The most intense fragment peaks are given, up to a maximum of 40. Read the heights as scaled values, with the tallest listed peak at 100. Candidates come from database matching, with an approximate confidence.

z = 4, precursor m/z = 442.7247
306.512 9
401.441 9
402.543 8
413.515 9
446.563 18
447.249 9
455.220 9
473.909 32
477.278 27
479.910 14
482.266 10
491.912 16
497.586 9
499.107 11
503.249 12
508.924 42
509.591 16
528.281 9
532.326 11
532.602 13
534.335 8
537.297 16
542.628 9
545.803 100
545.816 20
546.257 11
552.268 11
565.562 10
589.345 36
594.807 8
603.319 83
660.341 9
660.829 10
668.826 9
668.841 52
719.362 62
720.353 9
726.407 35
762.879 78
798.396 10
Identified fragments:
  532.326 y4
  589.345 y5
  726.407 y6
  477.278 y8++
  545.803 y9++
  603.319 y10++
  402.543 y10+++
  668.841 y11++
  719.362 y12++
  479.910 y12+++
  762.879 y13++
  508.924 y13+++
  798.396 y14++
  532.602 y14+++
  537.297 y9-NH3++
  594.807 y10-NH3++
Best match: ATASTMDHARHGFLPR
How sure: very high
Competing matches: nothing close
Elemental formula: C75H118N26O22S; Calculated monoisotopic mass: 1766.8635 Da; Matched intensity: 67%; Source protein: Myelin basic protein (Mbp, P04370); Residues: 148-163; Organism: Mus musculus

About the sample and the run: The sample was prepared from Mus musculus. Digestion protocol: none (no protease). Analysis was carried out on timsTOF HT.